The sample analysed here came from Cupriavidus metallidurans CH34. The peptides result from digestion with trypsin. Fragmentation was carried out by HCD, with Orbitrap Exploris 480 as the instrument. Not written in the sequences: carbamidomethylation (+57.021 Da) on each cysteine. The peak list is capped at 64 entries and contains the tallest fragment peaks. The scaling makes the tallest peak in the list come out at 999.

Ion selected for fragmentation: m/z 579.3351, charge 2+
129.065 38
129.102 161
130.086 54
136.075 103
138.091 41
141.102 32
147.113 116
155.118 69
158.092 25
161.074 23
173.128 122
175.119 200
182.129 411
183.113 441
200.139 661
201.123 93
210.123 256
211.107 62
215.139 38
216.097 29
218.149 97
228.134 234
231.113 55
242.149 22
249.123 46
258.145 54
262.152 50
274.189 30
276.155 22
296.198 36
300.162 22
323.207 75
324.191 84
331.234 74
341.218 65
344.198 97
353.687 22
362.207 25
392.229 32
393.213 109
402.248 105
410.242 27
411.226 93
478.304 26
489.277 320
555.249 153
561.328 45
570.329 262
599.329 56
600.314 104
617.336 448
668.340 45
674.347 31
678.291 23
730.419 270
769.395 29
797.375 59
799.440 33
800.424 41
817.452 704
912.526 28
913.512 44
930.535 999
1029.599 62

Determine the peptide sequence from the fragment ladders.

Given a precursor m/z of 579.3351 and a charge of 2+, the neutral mass equals 1156.656 Da.

The y series is read from the C-terminus and starts from water plus a proton (19.018):
y1 175.119: +156.101 = R
y2 274.189: +99.070 = V
y? 402.248: +128.059 = a gap that may be Q, or A + G (this step gives no order)
y? 489.277: +87.029 = S
y? 617.336: +128.059 = Q
y? 730.419: +113.083 = L/I
y? 817.452: +87.033 = S
y? 930.535: +113.083 = L/I
y? 1029.599: +99.064 = V
The last y ion falls 128.06 short of MH+, which corresponds to Q

b ladder, read from the N-terminal end, beginning with a proton (1.007):
b2 228.134: +227.127 = a gap that may be A + R, or L/I + N, or Q + V (this step gives no order)
b3 341.218: +113.084 = L/I

What the steps support is QVLSLQS{128.059}VR; they leave the rest open. I and L are not distinguished.

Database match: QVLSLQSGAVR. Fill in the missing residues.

Gap 128.059 -> GA (128.059)
Whole peptide: calculated 1156.656 Da, measured 1156.656.

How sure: firm, 99%
Assignments: y1+ = 175.12; y2+ = 274.19; y4+ = 402.25; y5+ = 489.28; y6+ = 617.34; y7+ = 730.42; y8+ = 817.45; y9+ = 930.54; y10+ = 1029.60; b2+ = 228.13; b3+ = 341.22; y1-NH3+ = 158.09; y6-H2O+ = 599.33; y6-NH3+ = 600.31; y8-H2O+ = 799.44; y8-NH3+ = 800.42; y9-H2O+ = 912.53; y9-NH3+ = 913.51; b2-H2O+ = 210.12; b2-NH3+ = 211.11; b3-H2O+ = 323.21; b3-NH3+ = 324.19; b4-H2O+ = 410.24; b4-NH3+ = 411.23; a2+ = 200.14; p-H2O++ = 570.33; internal GA = 129.07; internal LS-CO = 173.13; internal LS-H2O = 183.11; internal LS = 201.12; internal QS = 216.10; internal LQ = 242.15